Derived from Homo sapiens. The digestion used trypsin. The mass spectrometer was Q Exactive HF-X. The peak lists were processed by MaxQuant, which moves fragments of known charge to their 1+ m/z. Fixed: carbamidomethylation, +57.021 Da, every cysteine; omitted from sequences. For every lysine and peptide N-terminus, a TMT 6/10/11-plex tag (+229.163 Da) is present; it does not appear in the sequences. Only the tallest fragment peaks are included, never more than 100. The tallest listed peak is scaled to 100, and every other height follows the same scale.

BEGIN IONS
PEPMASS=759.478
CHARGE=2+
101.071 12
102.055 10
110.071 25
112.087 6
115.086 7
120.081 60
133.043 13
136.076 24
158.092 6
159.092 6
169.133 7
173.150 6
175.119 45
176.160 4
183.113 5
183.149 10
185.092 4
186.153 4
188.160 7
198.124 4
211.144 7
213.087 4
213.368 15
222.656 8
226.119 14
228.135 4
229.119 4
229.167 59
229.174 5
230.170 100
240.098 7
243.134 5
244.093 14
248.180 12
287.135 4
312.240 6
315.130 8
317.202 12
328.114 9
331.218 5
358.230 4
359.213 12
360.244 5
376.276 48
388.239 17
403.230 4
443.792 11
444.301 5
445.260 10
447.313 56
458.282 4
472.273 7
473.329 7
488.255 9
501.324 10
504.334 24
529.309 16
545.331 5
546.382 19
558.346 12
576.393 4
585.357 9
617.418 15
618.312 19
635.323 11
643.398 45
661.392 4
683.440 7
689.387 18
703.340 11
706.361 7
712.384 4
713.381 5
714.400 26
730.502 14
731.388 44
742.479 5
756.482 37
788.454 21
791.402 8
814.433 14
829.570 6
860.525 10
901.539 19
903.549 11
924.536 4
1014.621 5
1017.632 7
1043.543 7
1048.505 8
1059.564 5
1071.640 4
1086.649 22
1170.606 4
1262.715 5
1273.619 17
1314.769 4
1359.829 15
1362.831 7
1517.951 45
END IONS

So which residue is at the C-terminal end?
It is lysine (K).

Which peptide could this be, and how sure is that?
SALGMVLLGAK
ID confidence: 99%

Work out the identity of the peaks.
cleaved tag	230.170
b1	317.202
a2	360.244
y1	376.276
b2	388.239
y2	447.313
a3	473.329
b3	501.324
y3	504.334
b4	558.346
y4	617.418
a5	661.392
b5	689.387
y5	730.502
b6	788.454
y6	829.570
b7	901.539
b8	1014.621
y8	1017.632
b9	1071.640
precursor	1517.951